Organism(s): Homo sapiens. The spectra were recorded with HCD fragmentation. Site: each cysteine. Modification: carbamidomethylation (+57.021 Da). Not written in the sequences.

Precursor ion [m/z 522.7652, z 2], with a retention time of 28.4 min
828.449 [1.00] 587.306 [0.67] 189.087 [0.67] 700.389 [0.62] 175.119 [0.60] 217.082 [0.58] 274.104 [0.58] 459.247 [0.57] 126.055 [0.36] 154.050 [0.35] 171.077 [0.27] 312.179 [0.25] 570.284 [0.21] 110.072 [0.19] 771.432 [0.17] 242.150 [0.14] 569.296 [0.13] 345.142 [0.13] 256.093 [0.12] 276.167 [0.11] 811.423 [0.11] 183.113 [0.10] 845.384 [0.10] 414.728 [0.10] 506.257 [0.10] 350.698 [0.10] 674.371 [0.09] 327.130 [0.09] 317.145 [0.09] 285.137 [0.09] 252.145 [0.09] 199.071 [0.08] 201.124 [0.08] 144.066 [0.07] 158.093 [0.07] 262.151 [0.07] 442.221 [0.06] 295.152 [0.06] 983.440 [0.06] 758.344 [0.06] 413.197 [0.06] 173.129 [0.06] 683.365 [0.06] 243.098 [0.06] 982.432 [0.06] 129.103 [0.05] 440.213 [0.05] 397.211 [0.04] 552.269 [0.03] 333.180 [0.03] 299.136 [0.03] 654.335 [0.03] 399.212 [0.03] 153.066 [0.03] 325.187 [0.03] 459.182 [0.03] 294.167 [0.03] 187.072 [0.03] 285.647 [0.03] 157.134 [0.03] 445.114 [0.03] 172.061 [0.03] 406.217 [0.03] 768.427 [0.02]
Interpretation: SEGALQFHR
ID confidence: 0.99
PTMs: none
Elemental formula: C45H69N15O14
Precursor mass error: +1.0 ppm
Share of listed intensity explained: 76%
Cleavages seen: 7 of 8
Observed mass: 1043.516 Da
Fragment annotation: 828.449 = y7; 587.306 = y4; 189.087 = a2; 700.389 = y5; 175.119 = y1; 217.082 = b2; 274.104 = b3; 459.247 = y3; 312.179 = y2; 570.284 = y4-NH3; 110.072 = imm. H; 771.432 = y6; 242.150 = internal LQ; 569.296 = y4-H2O; 345.142 = b4; 256.093 = b3-H2O; 811.423 = y7-NH3; 414.728 = y7 2+; 350.698 = y5 2+; 327.130 = b4-H2O; 317.145 = a4; 285.137 = internal FH; 199.071 = b2-H2O; 158.093 = y1-NH3; 442.221 = y3-NH3; 295.152 = y2-NH3; 413.197 = internal QFH; 683.365 = y5-NH3; 440.213 = b5-H2O; 294.167 = y2-H2O; 187.072 = internal EG; 285.647 = y4-NH3 2+; 406.217 = y7-NH3 2+